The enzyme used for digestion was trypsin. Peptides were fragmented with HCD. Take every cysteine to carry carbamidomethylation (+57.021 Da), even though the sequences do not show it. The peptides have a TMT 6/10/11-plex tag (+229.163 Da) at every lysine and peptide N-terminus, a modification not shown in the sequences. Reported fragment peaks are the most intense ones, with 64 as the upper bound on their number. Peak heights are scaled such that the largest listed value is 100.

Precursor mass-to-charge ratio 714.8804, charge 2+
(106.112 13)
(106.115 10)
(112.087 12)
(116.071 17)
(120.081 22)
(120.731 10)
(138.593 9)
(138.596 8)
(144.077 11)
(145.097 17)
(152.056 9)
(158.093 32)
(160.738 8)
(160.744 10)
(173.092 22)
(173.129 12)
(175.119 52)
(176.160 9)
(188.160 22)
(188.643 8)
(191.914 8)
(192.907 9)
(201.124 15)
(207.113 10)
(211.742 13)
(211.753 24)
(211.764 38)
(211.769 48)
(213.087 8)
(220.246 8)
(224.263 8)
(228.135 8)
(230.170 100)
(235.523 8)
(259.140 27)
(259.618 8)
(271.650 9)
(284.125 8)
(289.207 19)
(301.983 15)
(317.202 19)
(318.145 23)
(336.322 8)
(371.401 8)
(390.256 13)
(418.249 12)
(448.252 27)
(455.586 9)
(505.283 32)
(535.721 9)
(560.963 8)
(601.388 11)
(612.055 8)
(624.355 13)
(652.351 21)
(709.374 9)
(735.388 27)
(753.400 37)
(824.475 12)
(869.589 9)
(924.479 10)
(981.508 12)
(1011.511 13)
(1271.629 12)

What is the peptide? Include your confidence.
1. STSFTVETATR 99%

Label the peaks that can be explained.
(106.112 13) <?>
(106.115 10) <?>
(112.087 12) <immonium R-NH3>
(116.071 17) <?>
(120.081 22) <immonium F>
(120.731 10) <?>
(138.593 9) <?>
(138.596 8) <?>
(144.077 11) <?>
(145.097 17) <?>
(152.056 9) <?>
(158.093 32) <y1-NH3>
(160.738 8) <?>
(160.744 10) <?>
(173.092 22) <?>
(173.129 12) <?>
(175.119 52) <y1>
(176.160 9) <?>
(188.160 22) <?>
(188.643 8) <?>
(191.914 8) <?>
(192.907 9) <?>
(201.124 15) <?>
(207.113 10) <?>
(211.742 13) <?>
(211.753 24) <?>
(211.764 38) <?>
(211.769 48) <?>
(213.087 8) <?>
(220.246 8) <?>
(224.263 8) <?>
(228.135 8) <?>
(230.170 100) <whole tag>
(235.523 8) <?>
(259.140 27) <y2-NH3>
(259.618 8) <?>
(271.650 9) <?>
(284.125 8) <?>
(289.207 19) <a1>
(301.983 15) <?>
(317.202 19) <b1>
(318.145 23) <?>
(336.322 8) <?>
(371.401 8) <?>
(390.256 13) <a2>
(418.249 12) <b2>
(448.252 27) <y4>
(455.586 9) <?>
(505.283 32) <b3>
(535.721 9) <?>
(560.963 8) <?>
(601.388 11) <?>
(612.055 8) <?>
(624.355 13) <a4>
(652.351 21) <b4>
(709.374 9) <?>
(735.388 27) <b5-H2O>
(753.400 37) <b5>
(824.475 12) <?>
(869.589 9) <?>
(924.479 10) <y8>
(981.508 12) <b7>
(1011.511 13) <y9>
(1271.629 12) <?>